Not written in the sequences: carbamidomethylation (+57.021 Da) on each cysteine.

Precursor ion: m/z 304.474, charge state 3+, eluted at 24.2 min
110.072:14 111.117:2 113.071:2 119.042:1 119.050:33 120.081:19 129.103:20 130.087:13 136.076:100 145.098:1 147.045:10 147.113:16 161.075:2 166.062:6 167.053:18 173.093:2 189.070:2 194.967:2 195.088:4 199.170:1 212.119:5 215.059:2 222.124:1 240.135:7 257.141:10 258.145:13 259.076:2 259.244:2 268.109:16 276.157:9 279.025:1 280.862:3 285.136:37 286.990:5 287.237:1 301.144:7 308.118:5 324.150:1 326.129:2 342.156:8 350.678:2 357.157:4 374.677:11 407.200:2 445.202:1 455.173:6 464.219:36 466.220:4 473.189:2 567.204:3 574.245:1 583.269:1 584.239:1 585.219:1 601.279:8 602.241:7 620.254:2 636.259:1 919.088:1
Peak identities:
y1 +K: 147.113
y2 +E: 276.157
y3 +M: 407.200
y4 +G: 464.219
y5 +H: 601.279
y5(2+): 301.144
y6(2+) +F: 374.677
b5: 636.259
y1-H2O: 129.103
y1-NH3: 130.087
y2-H2O: 258.145
y5-H2O: 583.269
GM-CO internal: 161.075
GM internal: 189.070
HG internal: 195.088
FH-CO internal: 257.141
FH internal: 285.136
HGM internal: 326.129
FHG internal: 342.156
HGME internal: 455.173
imm(H): 110.072
imm(F): 120.081
imm(Y): 136.076
ID: YFHGMEK
Confidence: 99%
Modifications: none; Elemental formula: C42H58N10O11S; Bonds covered: 6 of 6; Organism: Homo sapiens

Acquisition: In terms of species, the sample is from Homo sapiens. The enzyme used for digestion was trypsin. Ion dissociation was performed by HCD.